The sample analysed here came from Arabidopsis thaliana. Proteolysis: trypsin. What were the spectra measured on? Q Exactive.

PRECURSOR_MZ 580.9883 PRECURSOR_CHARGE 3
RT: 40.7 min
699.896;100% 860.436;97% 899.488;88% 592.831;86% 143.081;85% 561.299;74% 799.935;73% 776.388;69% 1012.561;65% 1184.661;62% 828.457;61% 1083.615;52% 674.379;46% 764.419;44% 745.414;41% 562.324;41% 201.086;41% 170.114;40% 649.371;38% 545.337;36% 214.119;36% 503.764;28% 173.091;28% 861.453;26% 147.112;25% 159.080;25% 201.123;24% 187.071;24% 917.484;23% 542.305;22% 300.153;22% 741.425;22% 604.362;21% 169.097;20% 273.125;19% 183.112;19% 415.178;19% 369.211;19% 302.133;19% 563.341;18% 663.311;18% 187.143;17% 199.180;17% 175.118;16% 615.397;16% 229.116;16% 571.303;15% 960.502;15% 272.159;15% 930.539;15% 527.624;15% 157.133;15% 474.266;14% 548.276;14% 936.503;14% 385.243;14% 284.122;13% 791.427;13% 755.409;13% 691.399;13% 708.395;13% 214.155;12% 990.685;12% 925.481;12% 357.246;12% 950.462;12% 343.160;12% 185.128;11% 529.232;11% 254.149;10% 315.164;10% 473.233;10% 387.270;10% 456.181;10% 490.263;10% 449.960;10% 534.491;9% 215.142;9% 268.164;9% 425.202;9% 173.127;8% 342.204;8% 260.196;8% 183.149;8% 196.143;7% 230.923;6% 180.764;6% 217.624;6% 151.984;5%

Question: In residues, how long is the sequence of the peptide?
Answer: 18 residues long.

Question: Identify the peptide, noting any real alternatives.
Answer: {"AAAETLTALASHSSGLIK": "99%"}

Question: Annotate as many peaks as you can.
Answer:
143.081 → b2
147.112 → y1
157.133 → AL-CO internal
173.091 → TA internal
185.128 → AL internal
187.143 → y3^2+
201.086 → AE internal
214.119 → b3
254.149 → LAS-H2O internal
260.196 → y2
272.159 → LAS internal
284.122 → AET-H2O internal
302.133 → AET internal
315.164 → a4
343.160 → b4
542.305 → y11^2+
592.831 → y12^2+
604.362 → y6
649.371 → y13^2+
699.896 → y14^2+
741.425 → y7
755.409 → y15-H2O^2+
764.419 → y15^2+
791.427 → y16-NH3^2+
799.935 → y16^2+
828.457 → y8
899.488 → y9
1012.561 → y10
1083.615 → y11
1184.661 → y12

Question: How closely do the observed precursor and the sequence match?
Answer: theoretical_mz=580.9879; error=+0.8 ppm.